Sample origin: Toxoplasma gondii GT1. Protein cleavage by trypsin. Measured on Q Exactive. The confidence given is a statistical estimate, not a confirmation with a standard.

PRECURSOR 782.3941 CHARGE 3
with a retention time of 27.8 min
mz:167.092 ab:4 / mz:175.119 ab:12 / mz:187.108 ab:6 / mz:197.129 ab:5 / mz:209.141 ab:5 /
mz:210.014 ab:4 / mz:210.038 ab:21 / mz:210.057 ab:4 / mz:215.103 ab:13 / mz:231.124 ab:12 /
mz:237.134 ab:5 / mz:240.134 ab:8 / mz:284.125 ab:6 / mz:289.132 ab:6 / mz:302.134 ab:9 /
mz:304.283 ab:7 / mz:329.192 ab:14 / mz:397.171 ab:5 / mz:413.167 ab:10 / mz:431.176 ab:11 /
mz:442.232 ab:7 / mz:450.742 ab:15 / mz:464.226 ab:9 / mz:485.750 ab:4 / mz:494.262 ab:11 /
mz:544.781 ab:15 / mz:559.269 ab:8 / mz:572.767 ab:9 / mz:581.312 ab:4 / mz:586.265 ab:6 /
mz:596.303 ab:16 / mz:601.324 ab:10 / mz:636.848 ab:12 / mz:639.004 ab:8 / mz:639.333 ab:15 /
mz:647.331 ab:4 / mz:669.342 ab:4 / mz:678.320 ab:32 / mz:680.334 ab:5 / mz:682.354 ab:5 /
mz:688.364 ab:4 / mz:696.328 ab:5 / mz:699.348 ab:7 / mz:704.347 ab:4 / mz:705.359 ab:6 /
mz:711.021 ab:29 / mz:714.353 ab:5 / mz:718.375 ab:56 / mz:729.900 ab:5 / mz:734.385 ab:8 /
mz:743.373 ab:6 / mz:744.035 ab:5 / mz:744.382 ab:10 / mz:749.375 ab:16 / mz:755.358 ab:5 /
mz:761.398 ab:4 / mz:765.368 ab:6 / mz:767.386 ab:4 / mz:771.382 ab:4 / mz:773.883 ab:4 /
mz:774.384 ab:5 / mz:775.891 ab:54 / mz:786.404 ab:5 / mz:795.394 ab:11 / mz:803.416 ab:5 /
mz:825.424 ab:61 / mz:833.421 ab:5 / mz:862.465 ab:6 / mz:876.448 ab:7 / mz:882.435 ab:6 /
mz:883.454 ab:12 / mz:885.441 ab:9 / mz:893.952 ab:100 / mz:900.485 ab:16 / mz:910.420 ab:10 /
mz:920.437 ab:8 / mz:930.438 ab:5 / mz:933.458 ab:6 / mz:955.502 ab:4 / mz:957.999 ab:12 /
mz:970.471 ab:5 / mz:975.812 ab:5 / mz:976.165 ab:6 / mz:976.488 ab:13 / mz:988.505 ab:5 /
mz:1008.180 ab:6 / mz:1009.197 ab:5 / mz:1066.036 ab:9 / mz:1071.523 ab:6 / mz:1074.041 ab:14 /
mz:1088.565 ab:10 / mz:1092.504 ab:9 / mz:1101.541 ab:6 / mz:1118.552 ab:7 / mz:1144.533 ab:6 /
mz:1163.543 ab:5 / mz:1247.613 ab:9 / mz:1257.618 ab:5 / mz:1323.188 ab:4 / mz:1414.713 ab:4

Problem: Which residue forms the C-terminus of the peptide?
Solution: R = arginine.

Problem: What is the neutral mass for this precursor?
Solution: 2344.160 Da; that is (m/z − 1.00728) times 3.

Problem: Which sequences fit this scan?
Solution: VDSEKHVDYAITSPFGGGRPGR (almost certain)

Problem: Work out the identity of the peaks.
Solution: 175.119 is y1, 187.108 is a2, 209.141 is internal-HV-CO, 215.103 is b2, 237.134 is internal-HV, 284.125 is b3-H2O, 302.134 is b3, 329.192 is y3, 413.167 is b4-H2O, 431.176 is b4, 442.232 is y9-NH3 2+, 450.742 is y9 2+, 485.750 is y10-NH3 2+, 494.262 is y10 2+, 544.781 is y11 2+, 559.269 is b5, 572.767 is b10 2+, 601.324 is y12 2+, 636.848 is y13 2+, 639.333 is y7-NH3, 678.320 is b6-H2O, 696.328 is b6, 714.353 is b13-H2O 2+, 718.375 is y14 2+, 767.386 is y15-NH3 2+, 775.891 is y15 2+, 786.404 is y8-NH3, 795.394 is b7, 803.416 is y8, 825.424 is y16 2+, 882.435 is a8, 883.454 is y9-NH3, 885.441 is y17-NH3 2+, 893.952 is y17 2+, 900.485 is y9, 910.420 is b8, 957.999 is y18 2+, 970.471 is y10-NH3, 1066.036 is y20 2+, 1071.523 is y11-NH3, 1088.565 is y11, 1144.533 is b10, 1257.618 is b11

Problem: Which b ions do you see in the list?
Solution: b2, b3, b4, b5, b6, b7, b8, b10 and b11.

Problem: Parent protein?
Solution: Ribosomal protein RPS9 (TGGT1_248480, A0A125YWF5), residues 150 to 171.